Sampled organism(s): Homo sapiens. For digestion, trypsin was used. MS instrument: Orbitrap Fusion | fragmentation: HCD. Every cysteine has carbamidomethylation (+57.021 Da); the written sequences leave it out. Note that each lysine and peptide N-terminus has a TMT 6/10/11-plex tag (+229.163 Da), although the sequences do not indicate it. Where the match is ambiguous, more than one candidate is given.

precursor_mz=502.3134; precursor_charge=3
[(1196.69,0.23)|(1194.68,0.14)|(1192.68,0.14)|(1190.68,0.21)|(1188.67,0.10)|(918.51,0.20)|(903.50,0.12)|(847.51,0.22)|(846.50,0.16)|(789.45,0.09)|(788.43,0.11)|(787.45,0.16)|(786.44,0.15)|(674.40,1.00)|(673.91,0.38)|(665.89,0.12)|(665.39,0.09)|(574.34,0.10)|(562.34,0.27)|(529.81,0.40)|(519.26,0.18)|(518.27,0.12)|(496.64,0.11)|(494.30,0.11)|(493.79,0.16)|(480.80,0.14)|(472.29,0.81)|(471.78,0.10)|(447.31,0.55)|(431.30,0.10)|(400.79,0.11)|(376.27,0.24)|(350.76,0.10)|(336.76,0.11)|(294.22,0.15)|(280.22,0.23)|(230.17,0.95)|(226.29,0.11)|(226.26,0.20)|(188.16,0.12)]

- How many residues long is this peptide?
  It contains 7 residues.

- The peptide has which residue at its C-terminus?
  Lysine, symbol K.

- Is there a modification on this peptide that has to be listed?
  No.

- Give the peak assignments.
  m/z 230.17: whole tag
m/z 447.31: y2
m/z 529.81: b5^2
m/z 562.34: y3
m/z 376.27: y1
m/z 918.51: y6
m/z 294.22: b1^2
m/z 496.64: p-NH3^3
m/z 350.76: b2^2

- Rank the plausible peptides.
  KLQDDAK
Posterior probability: 99%
Not ruled out: nothing close